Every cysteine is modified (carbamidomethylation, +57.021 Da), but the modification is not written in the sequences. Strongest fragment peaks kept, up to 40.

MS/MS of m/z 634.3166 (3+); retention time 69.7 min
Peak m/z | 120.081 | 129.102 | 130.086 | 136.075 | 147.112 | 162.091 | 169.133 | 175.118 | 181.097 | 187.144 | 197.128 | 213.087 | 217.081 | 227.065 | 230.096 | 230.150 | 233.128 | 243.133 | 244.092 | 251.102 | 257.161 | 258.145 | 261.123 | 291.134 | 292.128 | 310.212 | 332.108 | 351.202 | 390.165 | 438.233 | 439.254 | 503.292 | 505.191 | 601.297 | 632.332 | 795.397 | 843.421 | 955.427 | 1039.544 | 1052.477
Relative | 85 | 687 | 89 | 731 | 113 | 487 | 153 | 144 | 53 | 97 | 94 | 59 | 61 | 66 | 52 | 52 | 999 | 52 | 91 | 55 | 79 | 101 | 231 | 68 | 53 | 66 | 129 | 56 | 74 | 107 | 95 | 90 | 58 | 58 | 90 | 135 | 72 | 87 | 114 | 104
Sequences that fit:
#1 (+26.02)-AYEDQTKPVLEYYQK: 0.85
#2 something else: 0.15
PTMs: an acetaldehyde adduct on the N-terminus; Theoretical neutral mass: 1899.9254 Da; Bonds covered: 8 of 14; Observed mass: 1899.928 Da; Stretches of unproven order: A1-Y2, Q5-K7, P8-V9, L10-E11, Y13-Q14
Marked peaks:
* 129.102 = y1-H2O
* 130.086 = y1-NH3
* 136.075 = Y immonium
* 147.112 = y1
* 169.133 = internal-PV-CO
* 197.128 = internal-PV
* 230.150 = internal-TK
* 233.128 = a2
* 243.133 = internal-LE
* 244.092 = internal-DQ
* 257.161 = y2-H2O
* 258.145 = y2-NH3
* 261.123 = b2
* 292.128 = internal-YQ
* 310.212 = internal-PVL
* 390.165 = b3
* 438.233 = y3
* 439.254 = internal-PVLE
* 505.191 = b4
* 601.297 = y4
* 843.421 = y6
* 1039.544 = y8

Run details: The sample derives from Homo sapiens. Experimental condition: strain: OCI-AML5; material: cells. Peptides were produced with trypsin as the protease. Spectra were recorded on Q Exactive HF using HCD fragmentation.